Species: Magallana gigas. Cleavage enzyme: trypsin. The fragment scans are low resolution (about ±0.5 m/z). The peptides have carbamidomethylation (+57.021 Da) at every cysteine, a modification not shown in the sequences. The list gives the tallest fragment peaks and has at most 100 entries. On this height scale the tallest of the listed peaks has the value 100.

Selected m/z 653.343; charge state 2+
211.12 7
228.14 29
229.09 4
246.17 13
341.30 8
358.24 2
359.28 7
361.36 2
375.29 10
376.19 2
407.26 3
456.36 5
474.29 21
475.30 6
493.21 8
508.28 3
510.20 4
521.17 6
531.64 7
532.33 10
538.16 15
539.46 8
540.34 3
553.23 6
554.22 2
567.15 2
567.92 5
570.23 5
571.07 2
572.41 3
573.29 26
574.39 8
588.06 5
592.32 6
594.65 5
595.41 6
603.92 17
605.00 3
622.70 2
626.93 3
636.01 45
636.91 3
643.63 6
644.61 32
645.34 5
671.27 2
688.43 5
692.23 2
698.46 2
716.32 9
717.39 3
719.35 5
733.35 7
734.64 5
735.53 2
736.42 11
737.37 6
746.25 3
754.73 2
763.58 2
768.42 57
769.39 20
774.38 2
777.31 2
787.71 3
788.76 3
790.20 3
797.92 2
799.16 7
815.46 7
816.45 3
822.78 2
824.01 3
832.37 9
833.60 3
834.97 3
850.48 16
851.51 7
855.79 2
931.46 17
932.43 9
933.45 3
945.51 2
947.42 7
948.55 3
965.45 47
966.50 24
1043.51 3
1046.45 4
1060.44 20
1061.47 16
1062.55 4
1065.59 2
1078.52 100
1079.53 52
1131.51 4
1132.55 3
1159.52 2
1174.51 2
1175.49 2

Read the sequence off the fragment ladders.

The precursor ion (m/z 653.343, charge 2+) has a neutral mass of 1304.671 Da.

y ladder, read from the C-terminal end, beginning with water plus a proton (19.018):
y2 246.17: +227.15 = perhaps A + R, or K/Q + V, or L/I + N (order unknown)
y3 359.28: +113.11 = L/I
y4 474.29: +115.01 = D
y5 573.29: +99.00 = V
y6 736.42: +163.13 = Y
y7 850.48: +114.06 = N
y8 965.45: +114.97 = D
y9 1078.52: +113.07 = L/I
From the last y ion up to MH+: 227.16 = perhaps A + R, or K/Q + V, or L/I + N (order unknown)

b ladder, read from the N-terminal end, beginning with a proton (1.007):
b2 228.14: +227.13 = perhaps A + R, or K/Q + V, or L/I + N (order unknown)
b(n) 570.23: +342.09 = perhaps R + W (order unknown)
b(n) 733.35: +163.12 = Y
b(n) 832.37: +99.02 = V
b(n) 1060.44: +228.07 = perhaps D + L/I, or E + V, or M + P, or N + N (order unknown)
b(n) 1131.51: +71.07 = A
How far from the last b ion to MH+ minus water? 156.16 = R

Sequence with mass gaps: [227.13]LDNYVDLAR. L is written for L/I.

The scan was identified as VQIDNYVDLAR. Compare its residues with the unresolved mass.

227.13 Da is VQ, whose residues add up to 227.127.
Calculated mass 1304.672 Da; observed 1304.671 Da.

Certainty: almost certain, 99%
Fragment assignments: 1078.52 is y9; 1079.53 is y9 isotope; 965.45 is y8; 644.61 is prec-H2O 2+; 228.14 is b2; 573.29 is y5; 966.50 is y8 isotope; 474.29 is y4; 1060.44 is b9; 603.92 is y10 2+; 850.48 is y7; 1061.47 is b9 isotope; 246.17 is y2; 736.42 is y6; 832.37 is b7; 716.32 is b6-NH3; 574.39 is y5 isotope; 815.46 is b7-NH3; 359.28 is y3; 733.35 is b6; 211.12 is b2-NH3; 851.51 is y7 isotope; 553.23 is b5-NH3; 737.37 is y6 isotope; 475.30 is y4 isotope; 719.35 is y6-NH3; 570.23 is b5; 1131.51 is b10; 1043.51 is b9-NH3; 816.45 is b7-NH3 isotope; 717.39 is b6-NH3 isotope; 1132.55 is b10 isotope; 554.22 is b5-NH3 isotope; 571.07 is b5 isotope